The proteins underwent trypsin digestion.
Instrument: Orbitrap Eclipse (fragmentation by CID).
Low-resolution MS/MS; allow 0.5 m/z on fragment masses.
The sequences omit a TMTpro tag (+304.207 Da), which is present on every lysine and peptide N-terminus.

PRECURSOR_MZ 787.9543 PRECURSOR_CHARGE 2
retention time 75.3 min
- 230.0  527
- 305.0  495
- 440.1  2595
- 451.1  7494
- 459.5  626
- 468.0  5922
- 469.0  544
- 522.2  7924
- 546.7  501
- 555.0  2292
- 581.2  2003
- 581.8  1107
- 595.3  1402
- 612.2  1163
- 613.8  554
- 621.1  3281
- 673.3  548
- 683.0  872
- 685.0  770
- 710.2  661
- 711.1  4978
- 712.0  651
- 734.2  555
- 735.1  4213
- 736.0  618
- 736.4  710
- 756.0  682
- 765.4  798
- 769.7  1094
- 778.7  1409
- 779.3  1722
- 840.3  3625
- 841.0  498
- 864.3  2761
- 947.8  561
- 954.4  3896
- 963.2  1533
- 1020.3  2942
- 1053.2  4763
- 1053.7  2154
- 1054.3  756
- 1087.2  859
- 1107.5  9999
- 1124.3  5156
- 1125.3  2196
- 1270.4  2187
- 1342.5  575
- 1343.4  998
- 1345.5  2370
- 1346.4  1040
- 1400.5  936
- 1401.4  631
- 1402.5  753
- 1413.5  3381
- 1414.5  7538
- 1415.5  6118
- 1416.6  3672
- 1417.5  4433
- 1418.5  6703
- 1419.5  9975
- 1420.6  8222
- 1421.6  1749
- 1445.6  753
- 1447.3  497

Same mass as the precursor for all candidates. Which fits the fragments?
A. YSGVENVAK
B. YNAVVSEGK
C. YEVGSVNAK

A: YSGVENVAK. How many b and y ions does each candidate match? 16 for A, 5 for B and 9 for C.

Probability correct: 0.99
Marked peaks:
- 451.1: y1
- 522.2: y2
- 621.1: y3
- 735.1: y4
- 864.3: y5
- 963.2: y6
- 1020.3: y7
- 1107.5: y8
- 468.0: b1
- 555.0: b2
- 612.2: b3
- 711.1: b4
- 840.3: b5
- 954.4: b6
- 1053.2: b7
- 1124.3: b8
- 440.1: a1
- 778.7: p-H2O++
- 469.0: b1 M+1
- 712.0: b4 M+1
- 736.0: y4 M+1
- 1125.3: b8 M+1